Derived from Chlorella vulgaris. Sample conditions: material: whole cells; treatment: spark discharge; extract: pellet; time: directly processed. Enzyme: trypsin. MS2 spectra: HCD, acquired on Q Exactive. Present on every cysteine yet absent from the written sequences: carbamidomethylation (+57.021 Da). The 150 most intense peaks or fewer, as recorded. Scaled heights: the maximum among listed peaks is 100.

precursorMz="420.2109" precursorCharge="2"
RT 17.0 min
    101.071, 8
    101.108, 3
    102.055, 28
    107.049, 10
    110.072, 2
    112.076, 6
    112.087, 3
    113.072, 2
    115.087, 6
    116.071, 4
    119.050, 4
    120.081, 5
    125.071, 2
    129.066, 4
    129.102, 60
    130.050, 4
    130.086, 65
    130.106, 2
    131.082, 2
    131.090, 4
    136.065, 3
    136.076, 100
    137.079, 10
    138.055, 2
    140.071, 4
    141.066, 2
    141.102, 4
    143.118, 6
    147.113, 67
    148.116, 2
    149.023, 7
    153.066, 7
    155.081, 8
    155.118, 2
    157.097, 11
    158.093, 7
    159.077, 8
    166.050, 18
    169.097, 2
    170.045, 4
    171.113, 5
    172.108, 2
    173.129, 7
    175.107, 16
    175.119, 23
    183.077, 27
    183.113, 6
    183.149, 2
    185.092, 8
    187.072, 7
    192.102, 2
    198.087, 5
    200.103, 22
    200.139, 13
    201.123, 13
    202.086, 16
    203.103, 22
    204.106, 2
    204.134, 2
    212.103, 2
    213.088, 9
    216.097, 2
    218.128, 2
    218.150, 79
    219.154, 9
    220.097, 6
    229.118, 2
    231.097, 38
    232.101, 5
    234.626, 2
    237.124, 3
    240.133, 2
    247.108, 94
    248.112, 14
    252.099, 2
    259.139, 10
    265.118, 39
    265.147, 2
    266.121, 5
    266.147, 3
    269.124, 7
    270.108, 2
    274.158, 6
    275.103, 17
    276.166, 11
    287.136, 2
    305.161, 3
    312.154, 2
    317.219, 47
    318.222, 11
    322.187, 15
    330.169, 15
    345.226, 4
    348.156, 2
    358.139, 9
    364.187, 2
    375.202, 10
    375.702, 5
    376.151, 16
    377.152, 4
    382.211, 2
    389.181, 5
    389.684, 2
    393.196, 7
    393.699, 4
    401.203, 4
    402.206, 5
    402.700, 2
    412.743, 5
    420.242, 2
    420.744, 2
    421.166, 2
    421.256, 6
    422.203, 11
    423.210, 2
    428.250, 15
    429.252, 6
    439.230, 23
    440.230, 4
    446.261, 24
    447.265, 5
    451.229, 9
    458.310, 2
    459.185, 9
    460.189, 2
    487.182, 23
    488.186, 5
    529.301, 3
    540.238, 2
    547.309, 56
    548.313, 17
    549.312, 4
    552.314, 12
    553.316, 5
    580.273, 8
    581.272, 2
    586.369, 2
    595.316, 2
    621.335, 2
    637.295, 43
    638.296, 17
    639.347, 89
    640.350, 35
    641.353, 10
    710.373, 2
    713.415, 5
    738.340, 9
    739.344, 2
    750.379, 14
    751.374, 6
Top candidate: EYTEVAK
Estimated confidence: near certain
Mods: none
Monoisotopic mass: 838.4072 Da
Mass error: -0.0 ppm
Explained intensity: 42%
Cleavages seen: 6 of 6
Species: Chlorella vulgaris
Precursor neutral mass: 838.407 Da
Order not shown by the fragments: none
Peak annotations:
  101.11 Imm-K
  102.06 a1
  129.10 y1-H2O
  130.09 y1-NH3
  130.11 y1-H2O 13C
  131.09 y1-NH3 13C
  136.08 Imm-Y
  137.08 Imm-Y 13C
  147.11 y1
  148.12 y1 13C
  200.14 y2-H2O
  201.12 y2-NH3
  218.15 y2
  219.15 y2 13C
  265.12 a2
  266.12 a2 13C
  274.16 y5++
  275.10 b2-H2O
  317.22 y3
  318.22 y3 13C
  376.15 b3-H2O
  377.15 b3-H2O 13C
  401.20 internal-TEVA
  428.25 y4-H2O
  429.25 y4-H2O 13C
  446.26 y4
  447.27 y4 13C
  529.30 y5-H2O
  547.31 y5
  548.31 y5 13C
  549.31 y5 13C2
  710.37 y6